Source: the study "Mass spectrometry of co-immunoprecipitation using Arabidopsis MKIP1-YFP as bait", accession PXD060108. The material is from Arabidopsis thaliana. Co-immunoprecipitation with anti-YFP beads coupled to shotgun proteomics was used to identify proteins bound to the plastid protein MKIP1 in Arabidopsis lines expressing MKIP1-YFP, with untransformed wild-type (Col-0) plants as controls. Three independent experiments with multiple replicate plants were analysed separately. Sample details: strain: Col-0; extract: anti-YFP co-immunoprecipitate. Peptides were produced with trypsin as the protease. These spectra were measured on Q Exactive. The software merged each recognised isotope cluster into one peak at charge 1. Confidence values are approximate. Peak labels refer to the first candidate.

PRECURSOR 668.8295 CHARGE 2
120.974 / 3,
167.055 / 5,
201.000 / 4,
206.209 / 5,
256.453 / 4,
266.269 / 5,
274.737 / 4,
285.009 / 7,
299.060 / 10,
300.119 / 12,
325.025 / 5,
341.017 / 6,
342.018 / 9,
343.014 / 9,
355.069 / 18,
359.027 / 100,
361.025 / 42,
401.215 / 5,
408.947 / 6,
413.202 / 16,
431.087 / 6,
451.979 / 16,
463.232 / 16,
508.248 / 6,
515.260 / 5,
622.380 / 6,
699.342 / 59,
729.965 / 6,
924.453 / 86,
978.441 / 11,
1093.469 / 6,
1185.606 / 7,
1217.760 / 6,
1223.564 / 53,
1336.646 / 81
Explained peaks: 401.22 is y3 +PER; 515.26 is y4 +N; 699.34 is y6 +PS; 924.45 is y8 +PQ; 1223.56 is y11 +PSD; 413.20 is b4; 1336.65 is precursor; 300.12 is internal PSD
Proposed peptides:
- LPSDPQPSNPER	fairly high
Calculated monoisotopic mass: 1335.6419 Da; Share of listed intensity explained: 49%; Order not fixed by the main ion series: P2-D4, P5-Q6, P7-S8, P10-R12